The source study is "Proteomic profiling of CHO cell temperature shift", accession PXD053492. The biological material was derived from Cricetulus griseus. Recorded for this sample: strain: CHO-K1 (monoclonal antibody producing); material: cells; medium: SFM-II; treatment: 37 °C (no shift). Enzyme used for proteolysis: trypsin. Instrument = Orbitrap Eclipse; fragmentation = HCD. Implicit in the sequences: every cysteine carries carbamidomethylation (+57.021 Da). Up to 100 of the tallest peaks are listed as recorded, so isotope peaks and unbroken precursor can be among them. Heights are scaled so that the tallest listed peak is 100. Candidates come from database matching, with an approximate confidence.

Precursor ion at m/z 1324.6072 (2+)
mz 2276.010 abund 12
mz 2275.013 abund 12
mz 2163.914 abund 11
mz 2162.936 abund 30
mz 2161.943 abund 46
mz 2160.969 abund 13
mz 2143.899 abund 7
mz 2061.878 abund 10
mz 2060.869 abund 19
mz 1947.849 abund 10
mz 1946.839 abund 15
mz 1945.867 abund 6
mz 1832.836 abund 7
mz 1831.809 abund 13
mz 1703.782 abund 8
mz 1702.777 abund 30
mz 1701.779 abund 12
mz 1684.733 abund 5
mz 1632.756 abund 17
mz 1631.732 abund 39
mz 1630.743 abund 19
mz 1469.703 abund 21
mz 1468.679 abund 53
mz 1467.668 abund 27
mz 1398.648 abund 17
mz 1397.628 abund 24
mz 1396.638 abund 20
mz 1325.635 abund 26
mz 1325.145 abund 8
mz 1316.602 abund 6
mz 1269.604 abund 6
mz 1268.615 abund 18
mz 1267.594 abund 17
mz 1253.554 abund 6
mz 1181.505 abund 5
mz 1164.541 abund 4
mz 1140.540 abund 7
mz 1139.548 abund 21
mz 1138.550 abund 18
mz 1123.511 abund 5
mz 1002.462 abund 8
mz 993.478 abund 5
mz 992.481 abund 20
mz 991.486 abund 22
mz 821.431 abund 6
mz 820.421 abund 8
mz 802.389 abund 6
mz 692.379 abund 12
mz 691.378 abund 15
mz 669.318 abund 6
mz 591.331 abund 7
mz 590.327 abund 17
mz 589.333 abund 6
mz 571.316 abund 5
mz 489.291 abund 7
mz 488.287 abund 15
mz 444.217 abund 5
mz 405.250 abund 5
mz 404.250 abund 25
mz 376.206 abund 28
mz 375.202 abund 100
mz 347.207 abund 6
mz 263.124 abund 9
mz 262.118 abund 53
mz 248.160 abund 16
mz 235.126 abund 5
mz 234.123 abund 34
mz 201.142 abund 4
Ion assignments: 248.160 [y2 +TK]; 404.250 [y4 +GV]; 590.327 [y5 +W]; 691.378 [y6 +T]; 820.421 [y7 +E]; 991.486 [y9 +GN]; 1138.550 [y10 +F]; 1267.594 [y11 +E]; 1396.638 [y12 +E]; 1467.668 [y13 +A]; 1630.743 [y14 +Y]; 1701.779 [y15 +A]; 262.118 [b2 +NF]; 375.202 [b3 +L]; 488.287 [b4 +I]; 589.333 [b5 +T]; 1684.733 [y15-NH3]; 2143.899 [y19-NH3]; 571.316 [b5-H2O]; 234.123 [a2]; 347.207 [a3]; 235.126 [a2 iso1]; 263.124 [b2 iso1]; 376.206 [b3 iso1]; 405.250 [y4 iso1]; 489.291 [b4 iso1]; 591.331 [y5 iso1]; 692.379 [y6 iso1]; 821.431 [y7 iso1]; 992.481 [y9 iso1]; 993.478 [y9 iso2]; 1139.548 [y10 iso1]
Candidate: NFLITNDEAYAEEFGNETWGVTK
Reliability: 99%
Not ruled out: n/a
Modifications: none
Molecular formula: C119H170N28O41
Monoisotopic mass: 2647.2078 Da
Precursor mass error: -3.0 ppm
Explained intensity: 52%
Specificity: one end was not made by the enzyme
Residues the ladder does not order: N1-F2, N6-E8, G15-N16, G20-V21, T22-K23